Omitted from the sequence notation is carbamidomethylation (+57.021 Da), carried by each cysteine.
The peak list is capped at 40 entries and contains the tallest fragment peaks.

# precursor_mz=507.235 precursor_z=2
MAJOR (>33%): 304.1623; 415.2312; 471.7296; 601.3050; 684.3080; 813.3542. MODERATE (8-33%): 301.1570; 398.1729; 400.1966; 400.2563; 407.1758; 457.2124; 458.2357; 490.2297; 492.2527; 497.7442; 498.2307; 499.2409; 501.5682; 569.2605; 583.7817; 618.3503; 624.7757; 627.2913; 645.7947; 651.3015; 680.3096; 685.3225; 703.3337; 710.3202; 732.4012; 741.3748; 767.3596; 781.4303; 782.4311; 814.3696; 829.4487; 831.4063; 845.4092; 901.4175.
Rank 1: TVEGHADER (99%)
Modifications: none | Intensity explained: 32% | Bonds covered: 5 of 8 | Measured neutral mass: 1012.455 Da | Order not fixed by the main ion series: T1-V2, A6-D7, E8-R9
What each peak is: 304.1623 (y2 +ER), 490.2297 (y4 +AD), 627.2913 (y5 +H), 684.3080 (y6 +G), 813.3542 (y7 +E), 407.1758 (y7++), 710.3202 (b7), 398.1729 (y7-H2O++), 498.2307 (p-H2O++)

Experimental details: The proteins were cleaved with trypsin. Fragmentation was carried out by HCD, with Orbitrap Exploris 480 as the instrument.